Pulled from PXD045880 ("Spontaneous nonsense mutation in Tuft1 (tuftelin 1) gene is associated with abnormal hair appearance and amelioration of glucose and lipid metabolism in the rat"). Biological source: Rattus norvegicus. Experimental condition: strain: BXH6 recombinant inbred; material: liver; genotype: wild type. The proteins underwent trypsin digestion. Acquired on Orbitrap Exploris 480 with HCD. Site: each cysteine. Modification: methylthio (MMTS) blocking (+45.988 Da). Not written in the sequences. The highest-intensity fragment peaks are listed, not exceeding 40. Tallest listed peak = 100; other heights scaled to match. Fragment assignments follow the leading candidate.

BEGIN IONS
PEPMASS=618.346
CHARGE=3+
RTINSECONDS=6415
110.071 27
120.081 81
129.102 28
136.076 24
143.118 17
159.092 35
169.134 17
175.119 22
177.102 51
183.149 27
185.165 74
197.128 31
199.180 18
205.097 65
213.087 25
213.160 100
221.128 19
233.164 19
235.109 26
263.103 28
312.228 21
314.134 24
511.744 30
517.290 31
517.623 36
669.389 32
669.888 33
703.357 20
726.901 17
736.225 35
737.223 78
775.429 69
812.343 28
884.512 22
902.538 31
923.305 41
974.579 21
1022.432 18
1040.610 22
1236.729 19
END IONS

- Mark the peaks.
  immonium H 110.071
immonium F 120.081
y1 175.119
a2 177.102
b2 205.097
internal PDT 314.134
y14^3 517.290
y14^3 iso1 517.623
y12^2 669.389
y12^2 iso1 669.888
y13^2 726.901
y14^2 775.429
y7 884.512
y9 1040.610
y11 1236.729

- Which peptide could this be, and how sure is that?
  GFVPDTPVGVAHFLLQR (almost certain)